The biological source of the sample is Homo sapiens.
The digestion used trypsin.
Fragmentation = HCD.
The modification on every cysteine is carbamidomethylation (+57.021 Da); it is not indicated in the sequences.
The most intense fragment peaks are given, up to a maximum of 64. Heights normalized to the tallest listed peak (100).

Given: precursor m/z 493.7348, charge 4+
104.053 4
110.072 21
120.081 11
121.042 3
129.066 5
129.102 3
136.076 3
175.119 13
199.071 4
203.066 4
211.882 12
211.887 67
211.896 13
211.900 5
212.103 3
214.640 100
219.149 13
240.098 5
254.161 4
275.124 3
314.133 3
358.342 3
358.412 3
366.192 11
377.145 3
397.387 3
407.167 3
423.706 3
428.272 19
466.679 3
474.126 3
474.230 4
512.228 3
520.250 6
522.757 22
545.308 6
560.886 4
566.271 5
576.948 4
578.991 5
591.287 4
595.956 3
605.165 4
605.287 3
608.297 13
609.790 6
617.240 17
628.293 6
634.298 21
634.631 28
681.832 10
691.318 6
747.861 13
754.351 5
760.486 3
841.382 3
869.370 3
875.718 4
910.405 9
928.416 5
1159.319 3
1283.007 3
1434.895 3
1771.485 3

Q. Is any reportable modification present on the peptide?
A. Yes, as follows: deamidation on N2.

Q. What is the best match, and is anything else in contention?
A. AN(deam)GPHLYSSPTDSTDPRR, 0.99

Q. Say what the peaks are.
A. 110.072 (H immonium) | 136.076 (Y immonium) | 175.119 (y1) | 203.066 (internal-DS) | 214.640 (y3^2) | 254.161 (internal-PR) | 314.133 (internal-PTD) | 366.192 (y6^2) | 407.167 (internal-N(deam)GPH) | 423.706 (y7^2) | 428.272 (y3) | 474.230 (y8^2) | 522.757 (y9^2) | 566.271 (y10^2) | 576.948 (y15^3) | 591.287 (b6) | 595.956 (y16^3) | 609.790 (y11^2) | 617.240 (internal-PTDSTD) | 634.298 (y17^3) | 634.631 (y17^3 M+1) | 691.318 (y12^2) | 747.861 (y13^2) | 754.351 (b7) | 841.382 (b8) | 910.405 (b9-18) | 928.416 (b9)

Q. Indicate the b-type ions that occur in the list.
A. b6, b7, b8 and b9.

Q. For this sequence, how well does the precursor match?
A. With a calculated m/z of 493.7343, the error comes to +0.9 ppm.